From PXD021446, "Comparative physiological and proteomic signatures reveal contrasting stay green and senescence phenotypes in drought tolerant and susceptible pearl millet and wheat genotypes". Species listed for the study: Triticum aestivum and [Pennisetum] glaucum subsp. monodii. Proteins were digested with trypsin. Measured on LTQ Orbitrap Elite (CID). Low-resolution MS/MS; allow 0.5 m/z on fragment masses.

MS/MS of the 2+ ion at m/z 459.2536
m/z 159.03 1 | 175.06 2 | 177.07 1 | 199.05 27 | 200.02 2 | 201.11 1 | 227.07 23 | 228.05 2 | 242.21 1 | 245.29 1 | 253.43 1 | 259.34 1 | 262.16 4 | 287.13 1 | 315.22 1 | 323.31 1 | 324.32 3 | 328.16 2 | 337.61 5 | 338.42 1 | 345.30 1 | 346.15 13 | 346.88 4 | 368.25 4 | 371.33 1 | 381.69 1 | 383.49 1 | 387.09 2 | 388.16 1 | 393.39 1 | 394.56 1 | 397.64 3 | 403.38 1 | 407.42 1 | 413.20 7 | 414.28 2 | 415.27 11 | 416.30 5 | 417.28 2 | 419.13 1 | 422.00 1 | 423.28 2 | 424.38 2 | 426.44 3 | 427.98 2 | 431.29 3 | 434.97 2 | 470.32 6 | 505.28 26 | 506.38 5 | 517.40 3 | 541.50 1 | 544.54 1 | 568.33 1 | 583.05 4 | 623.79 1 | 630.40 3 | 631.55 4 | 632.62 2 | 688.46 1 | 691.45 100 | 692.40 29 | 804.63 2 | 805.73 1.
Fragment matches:
262.16 y2 +SR
505.28 y4 +GW
691.45 y5 +W
346.15 y5^2
227.07 b2 +II
413.20 b3 +W
470.32 b4 +G
431.29 y3-NH3
199.05 a2
414.28 b3 M+1
506.38 y4 M+1
692.40 y5 M+1
Sequence: IIWGWSR - high, 95%
Chemical formula: C45H64N12O9
Precursor error: +0.8 ppm
Explained intensity: 69%
Residues the ladder does not order: S6-R7